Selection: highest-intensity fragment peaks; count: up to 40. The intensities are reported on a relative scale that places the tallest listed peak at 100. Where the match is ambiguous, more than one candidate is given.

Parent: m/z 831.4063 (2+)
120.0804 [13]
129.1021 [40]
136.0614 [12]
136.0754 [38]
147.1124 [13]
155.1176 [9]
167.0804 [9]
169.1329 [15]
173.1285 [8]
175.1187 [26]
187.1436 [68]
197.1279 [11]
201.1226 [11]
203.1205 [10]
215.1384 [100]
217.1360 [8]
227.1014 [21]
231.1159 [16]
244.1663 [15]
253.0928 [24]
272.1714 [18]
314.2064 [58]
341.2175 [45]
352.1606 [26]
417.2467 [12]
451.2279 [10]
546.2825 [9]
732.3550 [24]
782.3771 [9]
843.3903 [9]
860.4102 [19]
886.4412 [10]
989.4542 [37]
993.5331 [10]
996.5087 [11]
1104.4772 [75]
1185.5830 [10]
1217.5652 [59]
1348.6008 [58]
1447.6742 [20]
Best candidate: TLVMLDEQGEQ[Deamidated]LER - confident, 98%
Calculated monoisotopic mass: 1660.7978 Da; Precursor error: +0.1 ppm; Order taken from the database: T1-L2, G9-E10, L12-E13
Fragment assignments: 175.1187 (y1); 187.1436 (a2); 197.1279 (b2-H2O); 203.1205 (internal-VM-CO); 215.1384 (b2); 231.1159 (internal-VM); 314.2064 (b3); 417.2467 (y3); 546.2825 (y4); 732.3550 (y6); 843.3903 (y7-NH3); 860.4102 (y7); 989.4542 (y8); 1104.4772 (y9); 1217.5652 (y10); 1348.6008 (y11); 1447.6742 (y12)

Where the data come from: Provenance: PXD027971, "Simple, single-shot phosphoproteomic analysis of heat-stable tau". Species in the dataset: Macaca mulatta and Rattus norvegicus. The sample: material: dorsolateral prefrontal cortex; time: 15.5 years of age; age group: young; extract: heat-stable fraction, TiO2 phosphopeptide enrichment. Protease: trypsin. Mass spectrometer: Q Exactive.